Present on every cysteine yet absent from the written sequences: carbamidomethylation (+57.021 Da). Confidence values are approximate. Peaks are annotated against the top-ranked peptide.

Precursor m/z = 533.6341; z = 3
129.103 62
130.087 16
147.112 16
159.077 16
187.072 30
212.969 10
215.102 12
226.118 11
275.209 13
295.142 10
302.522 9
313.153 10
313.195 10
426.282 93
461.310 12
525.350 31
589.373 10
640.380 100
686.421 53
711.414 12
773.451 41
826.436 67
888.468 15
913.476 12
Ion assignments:
147.112 y1
275.209 y2
461.310 y4
589.373 y5
686.421 y6
773.451 y7
888.468 y8
313.195 b3
426.282 b4
525.350 b5
640.380 b6
711.414 b7
826.436 b8
913.476 b9
129.103 y1-H2O
130.087 y1-NH3
159.077 internal DA-CO
187.072 internal DA
215.102 internal VD
226.118 internal PQ
295.142 internal SPQ-H2O
313.153 internal SPQ
Interpretation: RGVLVDADSPQSVKK
Match probability: 0.99
Mods: none; Elemental formula: C68H119N21O23; Precursor error: +1.1 ppm; Matched intensity: 97%; Bonds covered: 11 of 14

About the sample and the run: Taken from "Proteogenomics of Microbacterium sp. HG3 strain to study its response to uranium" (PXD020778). This one is from Microbacterium sp. Sample details: strain: HG3. Digestion: trypsin. Note that the instrument was Q Exactive HF.